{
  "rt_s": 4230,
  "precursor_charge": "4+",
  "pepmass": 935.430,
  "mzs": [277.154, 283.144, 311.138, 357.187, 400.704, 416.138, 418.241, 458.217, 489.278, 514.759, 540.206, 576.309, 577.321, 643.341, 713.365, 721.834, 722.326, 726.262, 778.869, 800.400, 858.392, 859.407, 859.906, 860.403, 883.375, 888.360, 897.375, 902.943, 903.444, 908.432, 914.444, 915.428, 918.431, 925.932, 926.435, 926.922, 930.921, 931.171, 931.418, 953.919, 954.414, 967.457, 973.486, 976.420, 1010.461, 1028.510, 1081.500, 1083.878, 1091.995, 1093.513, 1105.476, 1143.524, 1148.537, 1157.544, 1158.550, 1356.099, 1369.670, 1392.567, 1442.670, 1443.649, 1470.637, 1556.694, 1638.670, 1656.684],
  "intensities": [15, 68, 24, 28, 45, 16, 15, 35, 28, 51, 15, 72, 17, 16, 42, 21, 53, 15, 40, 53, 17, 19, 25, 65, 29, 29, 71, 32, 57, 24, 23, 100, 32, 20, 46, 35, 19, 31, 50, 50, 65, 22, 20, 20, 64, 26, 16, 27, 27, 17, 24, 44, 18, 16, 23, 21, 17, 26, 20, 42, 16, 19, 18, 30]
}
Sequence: YFNDADLHETADYTHIIYIGNEDLN(deam)SHSAATAR (0.99)
Share of listed intensity explained: 72% | Bonds covered: 20 of 32 | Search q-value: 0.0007 | Protein match: Uncharacterized protein (Esi_0103_0021, D8LCE7) | Protein positions: 159-191 | Protein's organism: Ectocarpus siliculosus
Peak annotations: internal IY 277.154, a2 283.144, b2 311.138, y7^2 357.187, y8^2 400.704, internal NDAD 416.138, y4 418.241, y9^2 458.217, y5 489.278, y10^2 514.759, b4 540.206, y6 576.309, y7 713.365, y14^2 722.326, b6 726.262, y15^2 778.869, y8 800.400, y16^2 860.403, b15-18^2 888.360, b15^2 897.375, y17-17^2 908.432, y9 915.428, parent-18^4 930.921, parent-17^4 931.171, parent-17^4 isotope 931.418, b16^2 953.919, b16^2 isotope 954.414, y26^3 967.457, y18^2 973.486, b8 976.420, b17^2 1010.461, y10 1028.510, b18^2 1091.995, y11 1143.524, b19^2 1148.537, b23^2 1356.099, b12 1392.567, y14 1443.649, b14-18 1638.670, b14 1656.684

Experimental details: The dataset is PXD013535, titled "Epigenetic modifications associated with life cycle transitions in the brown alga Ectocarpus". The sample is from Ectocarpus siliculosus. Recorded for this sample: strain: Ec32; material: histones from isolated nuclei; extract: acid-extracted histones, SDS-PAGE gel band, protease digest. Protease: trypsin. Instrument used: Q Exactive HF-X. Fragmentation used: HCD.